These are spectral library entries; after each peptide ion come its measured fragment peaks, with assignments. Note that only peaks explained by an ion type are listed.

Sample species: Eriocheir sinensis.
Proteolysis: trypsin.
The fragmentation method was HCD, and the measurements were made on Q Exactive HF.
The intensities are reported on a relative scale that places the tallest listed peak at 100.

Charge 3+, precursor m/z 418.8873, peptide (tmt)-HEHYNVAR
(102.06 m/z, 9) imm(E)
(110.07 m/z, 100) imm(H)
(112.09 m/z, 8) imm(R-NH3)
(136.08 m/z, 39) imm(Y)
(157.11 m/z, 2) y1-H2O
(158.09 m/z, 10) y1-NH3
(175.12 m/z, 47) y1
(229.13 m/z, 7) y2-NH3
(230.17 m/z, 33) whole tag
(246.16 m/z, 11) y2
(267.11 m/z, 3) internal-EH
(278.11 m/z, 10) internal-YN
(285.16 m/z, 2) internal-NVA
(317.17 m/z, 30) b3++
(339.23 m/z, 8) a1
(345.22 m/z, 9) y3
(367.23 m/z, 31) b1
(380.20 m/z, 6) y6++
(398.70 m/z, 3) b4++
(413.22 m/z, 2) p-NH3+++
(442.24 m/z, 9) y4-NH3
(455.72 m/z, 14) b5++
(459.27 m/z, 32) y4
(468.28 m/z, 6) a2
(496.27 m/z, 44) b2
(505.26 m/z, 2) b6++
(622.33 m/z, 38) y5
(633.33 m/z, 13) b3
(759.39 m/z, 2) y6
Reliability: 99%

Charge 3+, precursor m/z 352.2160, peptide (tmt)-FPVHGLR
(110.07 m/z, 95) imm(H)
(112.09 m/z, 10) imm(R-NH3)
(120.08 m/z, 4) imm(F)
(143.12 m/z, 8) internal-GL-CO
(157.11 m/z, 2) y1-H2O
(158.09 m/z, 19) y1-NH3
(167.09 m/z, 2) internal-HG-CO
(171.11 m/z, 5) internal-GL
(175.12 m/z, 48) y1
(195.09 m/z, 8) internal-HG
(230.17 m/z, 27) whole tag
(241.65 m/z, 26) y4++
(271.18 m/z, 2) y2-NH3
(288.20 m/z, 5) y2
(308.17 m/z, 3) internal-HGL
(328.20 m/z, 4) y3-NH3
(339.71 m/z, 1) y6++
(345.22 m/z, 48) y3
(349.24 m/z, 10) a1
(355.71 m/z, 2) b4++
(377.24 m/z, 100) b1
(465.26 m/z, 4) y4-NH3
(474.29 m/z, 16) b2
(482.28 m/z, 37) y4
(545.36 m/z, 15) a3
(573.36 m/z, 24) b3
(581.35 m/z, 3) y5
(678.40 m/z, 4) y6
Reliability: 99%

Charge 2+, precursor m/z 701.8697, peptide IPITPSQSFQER
(101.07 m/z, 3) imm(Q)
(102.06 m/z, 2) imm(E)
(112.09 m/z, 2) imm(R-NH3)
(120.08 m/z, 3) imm(F)
(157.10 m/z, 2) internal-PS-CO
(158.09 m/z, 2) y1-NH3
(167.08 m/z, 2) internal-PS-H2O
(171.11 m/z, 3) internal-TP-CO
(175.12 m/z, 17) y1
(183.15 m/z, 64) a2
(185.09 m/z, 2) internal-PS
(187.14 m/z, 3) internal-IT-CO
(199.11 m/z, 3) internal-TP
(211.14 m/z, 70) b2
(215.14 m/z, 9) internal-IT
(294.18 m/z, 10) internal-PIT-H2O
(295.14 m/z, 2) internal-PSQ-H2O
(304.16 m/z, 2) y2
(306.22 m/z, 6) b3-H2O
(312.19 m/z, 36) internal-PIT
(313.15 m/z, 2) internal-PSQ
(324.23 m/z, 7) b3
(397.28 m/z, 2) a4
(400.18 m/z, 2) internal-PSQS
(407.26 m/z, 3) b4-H2O
(425.28 m/z, 12) b4
(432.22 m/z, 2) y3
(480.73 m/z, 2) y8-H2O++
(489.73 m/z, 14) y8++
(531.25 m/z, 4) y9-H2O++
(540.26 m/z, 10) y9++
(579.29 m/z, 3) y4
(636.32 m/z, 5) y11-H2O++
(645.33 m/z, 8) y11++
(666.32 m/z, 9) y5
(777.36 m/z, 2) y6-NH3
(794.38 m/z, 5) y6
(881.41 m/z, 14) y7
(960.45 m/z, 3) y8-H2O
(961.44 m/z, 5) y8-NH3
(978.46 m/z, 100) y8
(1061.50 m/z, 2) y9-H2O
(1079.51 m/z, 41) y9
(1192.59 m/z, 23) y10
(1289.65 m/z, 6) y11
Reliability: 99%